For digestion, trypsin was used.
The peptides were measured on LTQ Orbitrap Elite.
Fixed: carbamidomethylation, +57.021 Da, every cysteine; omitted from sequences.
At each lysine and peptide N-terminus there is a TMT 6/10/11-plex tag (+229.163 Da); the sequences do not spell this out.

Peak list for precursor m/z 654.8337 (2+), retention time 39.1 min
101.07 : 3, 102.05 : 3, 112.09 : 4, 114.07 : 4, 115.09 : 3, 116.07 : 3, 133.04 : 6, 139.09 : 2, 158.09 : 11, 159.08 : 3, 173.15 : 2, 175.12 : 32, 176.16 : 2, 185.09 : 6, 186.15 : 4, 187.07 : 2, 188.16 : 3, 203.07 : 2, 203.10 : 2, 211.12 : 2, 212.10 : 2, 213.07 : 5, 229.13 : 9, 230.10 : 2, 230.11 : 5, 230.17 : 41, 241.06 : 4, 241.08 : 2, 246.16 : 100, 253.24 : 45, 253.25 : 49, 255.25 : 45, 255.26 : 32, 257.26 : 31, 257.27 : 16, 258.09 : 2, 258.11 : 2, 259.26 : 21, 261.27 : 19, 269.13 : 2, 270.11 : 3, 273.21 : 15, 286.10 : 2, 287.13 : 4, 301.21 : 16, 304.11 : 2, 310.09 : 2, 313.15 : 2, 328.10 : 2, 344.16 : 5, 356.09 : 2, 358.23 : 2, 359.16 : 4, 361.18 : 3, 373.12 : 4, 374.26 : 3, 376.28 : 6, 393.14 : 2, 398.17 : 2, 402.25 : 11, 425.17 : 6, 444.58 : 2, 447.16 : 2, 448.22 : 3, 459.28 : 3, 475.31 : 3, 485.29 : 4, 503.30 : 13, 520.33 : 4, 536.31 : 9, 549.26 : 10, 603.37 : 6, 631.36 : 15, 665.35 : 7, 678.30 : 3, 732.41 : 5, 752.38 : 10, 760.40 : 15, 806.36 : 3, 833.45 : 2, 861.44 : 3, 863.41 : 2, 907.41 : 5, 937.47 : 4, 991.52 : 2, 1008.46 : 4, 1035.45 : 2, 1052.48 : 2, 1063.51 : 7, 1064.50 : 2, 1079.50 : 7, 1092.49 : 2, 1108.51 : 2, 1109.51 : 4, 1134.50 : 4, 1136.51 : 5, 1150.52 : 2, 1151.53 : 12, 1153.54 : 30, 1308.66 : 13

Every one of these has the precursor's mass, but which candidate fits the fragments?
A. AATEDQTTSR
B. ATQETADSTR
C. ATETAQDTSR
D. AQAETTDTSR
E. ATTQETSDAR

Candidate E.

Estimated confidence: 99%
Interpreted peaks: 246.16: y2, 230.17: whole tag, 175.12: y1, 301.21: b1, 273.21: a1, 760.40: b5, 631.36: b4, 503.30: b3, 1308.66: precursor, 402.25: b2, 158.09: y1-NH3, 549.26: y5, 229.13: y2-NH3, 1063.51: b8, 603.37: a4, 732.41: a5, 907.41: y8, 344.16: y3-NH3, 1008.46: y9, 485.29: b3-H2O, 359.16: int TQE, 112.09: R-NH3 immonium, 861.44: b6, 475.31: a3, 806.36: y7, 374.26: a2, 101.07: Q immonium, 678.30: y6, 102.05: E immonium, 448.22: y4, 361.18: y3, 286.10: int TSD-H2O, 304.11: int TSD